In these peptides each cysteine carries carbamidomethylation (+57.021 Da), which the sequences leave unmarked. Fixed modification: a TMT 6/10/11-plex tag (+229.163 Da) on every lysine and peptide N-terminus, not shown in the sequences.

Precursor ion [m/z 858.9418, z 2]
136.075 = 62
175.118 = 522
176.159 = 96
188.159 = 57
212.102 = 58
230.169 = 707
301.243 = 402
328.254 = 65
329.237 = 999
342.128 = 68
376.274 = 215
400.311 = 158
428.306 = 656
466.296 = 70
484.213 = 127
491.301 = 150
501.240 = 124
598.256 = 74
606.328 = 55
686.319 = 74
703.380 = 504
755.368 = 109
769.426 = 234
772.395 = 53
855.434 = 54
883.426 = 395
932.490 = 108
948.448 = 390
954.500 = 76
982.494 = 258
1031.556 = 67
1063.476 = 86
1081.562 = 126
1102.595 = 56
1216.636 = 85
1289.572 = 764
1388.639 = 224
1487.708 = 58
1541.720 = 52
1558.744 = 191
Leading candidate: VVPQ(deam)DYVANPNDR (prob. 98%)
Modifications: deamidation on Q4
Monoisotopic mass: 1715.8682 Da
Matched intensity: 70%
Cleavages seen: 9 of 12
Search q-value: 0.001
Taxon: Nematostella vectensis
Observed mass: 1715.869 Da
Peak assignments: y1 at 175.118, y4 at 501.240, y6 at 686.319, y8 at 948.448, y9 at 1063.476, y11 at 1289.572, y12 at 1388.639, b1 at 329.237, b2 at 428.306, b5 at 769.426, b6 at 932.490, b7 at 1031.556, b8 at 1102.595, b9 at 1216.636, y4-NH3 at 484.213, y5-NH3 at 598.256, a1 at 301.243, a2 at 400.311, NP internal at 212.102, PQ(deam)D internal at 342.128, imm. Y at 136.075, cleaved tag at 230.169

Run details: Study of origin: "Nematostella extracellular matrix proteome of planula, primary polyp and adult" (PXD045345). This sample is of Nematostella vectensis origin. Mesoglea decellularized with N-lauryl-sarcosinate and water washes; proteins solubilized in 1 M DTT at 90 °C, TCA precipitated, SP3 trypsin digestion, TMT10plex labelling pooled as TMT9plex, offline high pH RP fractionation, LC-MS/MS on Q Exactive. Experimental condition: material: decellularized mesoglea (extracellular matrix). The protease used was trypsin. Recorded on Q Exactive.